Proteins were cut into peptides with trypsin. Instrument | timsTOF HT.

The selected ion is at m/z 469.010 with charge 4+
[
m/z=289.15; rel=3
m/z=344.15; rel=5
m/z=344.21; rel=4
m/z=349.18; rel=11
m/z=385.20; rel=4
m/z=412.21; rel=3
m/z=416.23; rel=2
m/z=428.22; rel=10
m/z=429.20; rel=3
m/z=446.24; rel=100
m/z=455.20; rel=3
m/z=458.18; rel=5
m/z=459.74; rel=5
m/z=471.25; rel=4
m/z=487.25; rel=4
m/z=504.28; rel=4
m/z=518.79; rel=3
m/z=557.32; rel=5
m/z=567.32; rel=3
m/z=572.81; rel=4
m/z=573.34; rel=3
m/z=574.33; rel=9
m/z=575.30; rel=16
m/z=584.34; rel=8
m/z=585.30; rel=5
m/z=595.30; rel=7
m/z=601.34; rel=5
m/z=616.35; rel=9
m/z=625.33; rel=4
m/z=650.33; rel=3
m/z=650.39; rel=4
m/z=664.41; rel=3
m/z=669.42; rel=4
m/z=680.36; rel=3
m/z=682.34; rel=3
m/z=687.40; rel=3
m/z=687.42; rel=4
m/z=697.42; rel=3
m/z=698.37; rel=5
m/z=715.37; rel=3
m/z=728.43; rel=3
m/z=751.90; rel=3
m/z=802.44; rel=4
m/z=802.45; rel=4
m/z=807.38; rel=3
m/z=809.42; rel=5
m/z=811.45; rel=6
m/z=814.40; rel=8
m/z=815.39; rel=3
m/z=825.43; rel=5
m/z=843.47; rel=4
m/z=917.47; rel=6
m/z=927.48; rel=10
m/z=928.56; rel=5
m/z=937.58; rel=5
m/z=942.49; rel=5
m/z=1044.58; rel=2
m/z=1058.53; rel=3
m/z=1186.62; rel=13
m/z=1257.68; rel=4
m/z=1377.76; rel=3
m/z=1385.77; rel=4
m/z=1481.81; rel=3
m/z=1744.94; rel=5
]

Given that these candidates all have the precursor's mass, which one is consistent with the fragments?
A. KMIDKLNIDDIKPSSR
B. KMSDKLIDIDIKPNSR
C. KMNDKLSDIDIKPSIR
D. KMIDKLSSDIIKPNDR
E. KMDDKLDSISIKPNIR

A
b and y ions matched in the spectrum: 14 for A, 3 for B, 2 for C, 5 for D and 1 for E.

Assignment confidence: 99%
Matched peaks: 344.21 is y6(2+), 349.18 is y3, 428.22 is y4-H2O, 429.20 is y4-NH3, 446.24 is y4, 458.18 is int(NIDD), 572.81 is y10(2+), 574.33 is y5, 585.30 is b10-NH3(2+), 616.35 is b5, 687.42 is y6, 802.44 is y7, 843.47 is b7, 917.47 is y8, 1186.62 is b10, 1257.68 is y11, 1385.77 is y12, 1744.94 is y15